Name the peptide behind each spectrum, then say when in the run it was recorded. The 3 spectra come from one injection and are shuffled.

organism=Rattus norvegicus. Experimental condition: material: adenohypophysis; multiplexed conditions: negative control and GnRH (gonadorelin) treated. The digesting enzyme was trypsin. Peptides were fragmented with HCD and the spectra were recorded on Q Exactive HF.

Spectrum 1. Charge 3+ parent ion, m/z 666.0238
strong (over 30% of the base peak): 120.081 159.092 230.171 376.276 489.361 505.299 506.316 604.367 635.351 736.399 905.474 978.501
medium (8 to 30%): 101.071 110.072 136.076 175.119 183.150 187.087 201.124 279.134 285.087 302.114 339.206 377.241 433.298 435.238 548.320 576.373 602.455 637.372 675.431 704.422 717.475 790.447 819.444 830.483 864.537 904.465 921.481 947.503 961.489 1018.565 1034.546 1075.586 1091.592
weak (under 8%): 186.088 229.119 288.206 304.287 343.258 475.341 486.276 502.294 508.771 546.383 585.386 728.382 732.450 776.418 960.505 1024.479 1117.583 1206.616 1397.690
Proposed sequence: [+229.1629]-FQVWDLGGQTSIRPY [99%]
Interpreted peaks:
ion	m/z
y2	279.134
y3	435.238
y4	548.320
y5	635.351
y6	736.399
y8	921.481
y9	978.501
y10	1091.592
y11	1206.616
b1	377.241
b2	505.299
b3	604.367
b4	790.447
b5	905.474
b6	1018.565
b7	1075.586
y8-NH3	904.465
y9-H2O	960.505
a3	576.373
int(GQ)	186.088
int(SI)	201.124
int(DL)	229.119
int(WD)	302.114
immonium Q	101.071
immonium F	120.081
immonium Y	136.076
immonium W	159.092
cleaved tag	230.171
Retention time: 49.1 min

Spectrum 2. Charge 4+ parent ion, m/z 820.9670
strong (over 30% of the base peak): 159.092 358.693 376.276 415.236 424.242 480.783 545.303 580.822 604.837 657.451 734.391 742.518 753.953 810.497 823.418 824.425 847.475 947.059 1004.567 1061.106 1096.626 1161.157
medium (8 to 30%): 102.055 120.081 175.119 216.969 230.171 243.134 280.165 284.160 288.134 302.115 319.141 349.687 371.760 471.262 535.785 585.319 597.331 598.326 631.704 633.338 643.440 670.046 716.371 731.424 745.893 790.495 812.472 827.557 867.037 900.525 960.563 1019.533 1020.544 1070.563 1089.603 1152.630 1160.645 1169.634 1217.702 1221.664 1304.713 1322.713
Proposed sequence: [+229.1629]-SASGTTLLEALDC[+57.0215]ILPPTRPTDK[+229.1629]PLR [99%]
Interpreted peaks:
ion	m/z
y1	175.119
y4	742.518
y4++	371.760
y11++	753.953
y12++	810.497
y13++	867.037
y14++	947.059
y14+++	631.704
y15++	1004.567
y15+++	670.046
y16++	1061.106
y17++	1096.626
y17+++	731.424
y18++	1161.157
y19++	1217.702
b5	633.338
b6	734.391
b7	847.475
b8	960.563
b9	1089.603
b10	1160.645
y18-NH3++	1152.630
b6-H2O	716.371
int(LE)	243.134
immonium E	102.055
cleaved tag	230.171
Retention time: 50.6 min

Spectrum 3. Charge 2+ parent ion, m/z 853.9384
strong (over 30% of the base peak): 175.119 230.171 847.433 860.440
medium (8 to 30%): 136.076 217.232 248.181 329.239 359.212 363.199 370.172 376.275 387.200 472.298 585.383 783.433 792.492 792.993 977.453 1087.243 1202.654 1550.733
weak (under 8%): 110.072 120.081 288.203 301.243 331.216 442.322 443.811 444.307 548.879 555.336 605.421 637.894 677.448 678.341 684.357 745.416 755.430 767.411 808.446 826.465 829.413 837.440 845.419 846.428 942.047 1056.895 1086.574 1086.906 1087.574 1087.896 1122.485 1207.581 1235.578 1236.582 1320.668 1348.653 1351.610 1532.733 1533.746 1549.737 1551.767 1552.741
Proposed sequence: [+229.1629]-Q[+0.9840]LIC[+57.0215]DPSYIPDR [99%]
Interpreted peaks:
ion	m/z
y1	175.119
y3	387.200
y7	847.433
y9	1122.485
y10	1235.578
y11	1348.653
b1	359.212
b2	472.298
b3	585.383
b4	745.416
b5	860.440
b8	1207.581
b9	1320.668
b11	1532.733
y3-NH3	370.172
y7-H2O	829.413
a1	331.216
a2	444.307
parent-NH3++	845.419
immonium Y	136.076
cleaved tag	230.171
y10 iso1	1236.582
b11 iso1	1533.746
Retention time: 40.3 min